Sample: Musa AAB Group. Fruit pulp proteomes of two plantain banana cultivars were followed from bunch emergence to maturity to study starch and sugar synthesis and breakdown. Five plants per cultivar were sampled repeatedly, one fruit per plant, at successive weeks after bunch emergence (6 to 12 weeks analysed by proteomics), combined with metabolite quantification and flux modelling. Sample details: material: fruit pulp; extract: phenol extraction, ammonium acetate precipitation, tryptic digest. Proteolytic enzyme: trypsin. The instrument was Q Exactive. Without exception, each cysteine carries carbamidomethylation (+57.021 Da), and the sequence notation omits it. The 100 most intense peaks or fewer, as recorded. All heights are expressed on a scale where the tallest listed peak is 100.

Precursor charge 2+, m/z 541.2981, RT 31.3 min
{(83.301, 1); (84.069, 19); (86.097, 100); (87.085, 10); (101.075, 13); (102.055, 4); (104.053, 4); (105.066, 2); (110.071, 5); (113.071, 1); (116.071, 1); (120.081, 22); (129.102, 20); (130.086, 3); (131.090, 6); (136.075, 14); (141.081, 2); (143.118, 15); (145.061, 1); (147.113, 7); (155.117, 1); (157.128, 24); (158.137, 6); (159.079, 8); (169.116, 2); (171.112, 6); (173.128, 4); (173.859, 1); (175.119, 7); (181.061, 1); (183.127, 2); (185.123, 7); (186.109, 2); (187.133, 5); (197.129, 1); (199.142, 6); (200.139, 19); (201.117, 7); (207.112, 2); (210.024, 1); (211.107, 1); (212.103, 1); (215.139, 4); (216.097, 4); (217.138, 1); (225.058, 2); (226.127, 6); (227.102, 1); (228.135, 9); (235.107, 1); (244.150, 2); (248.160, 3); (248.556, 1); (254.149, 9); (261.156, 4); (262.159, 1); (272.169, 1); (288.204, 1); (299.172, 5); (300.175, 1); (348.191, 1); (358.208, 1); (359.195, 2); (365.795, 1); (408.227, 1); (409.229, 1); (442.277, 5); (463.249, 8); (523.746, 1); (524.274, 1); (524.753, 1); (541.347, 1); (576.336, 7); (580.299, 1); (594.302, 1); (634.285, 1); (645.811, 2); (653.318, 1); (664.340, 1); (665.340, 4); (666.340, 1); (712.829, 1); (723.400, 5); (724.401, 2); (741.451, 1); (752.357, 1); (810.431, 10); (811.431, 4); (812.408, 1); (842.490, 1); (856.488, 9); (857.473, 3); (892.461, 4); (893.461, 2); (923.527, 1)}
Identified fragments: 147.113 y1 +K; 248.160 y2 +T; 463.249 y4 +SQ; 576.336 y5 +L; 723.400 y6 +F; 810.431 y7 +S; 923.527 y8 +L; 159.079 b2 +GT; 359.195 b4 +LS; 129.102 y1-H2O; 130.086 y1-NH3; 358.208 y3-H2O; 254.149 b3-H2O; 348.191 internal LSF; 86.097 L/I immonium; 120.081 F immonium; 724.401 y6 M+1; 811.431 y7 M+1
Match: GTLSFLSQTK
Confidence: secure
Modifications: none; Chemical formula: C48H80N12O16; Precursor mass error: +0.1 ppm; Matched intensity: 42%; Cleavages seen: 7 of 9; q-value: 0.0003; From protein: (wild Malaysian banana) hypothetical protein (GSMUA_342980.1, A0A804K4N4); Observed mass: 1080.582 Da; Order not fixed by the main ion series: G1-T2, S7-Q8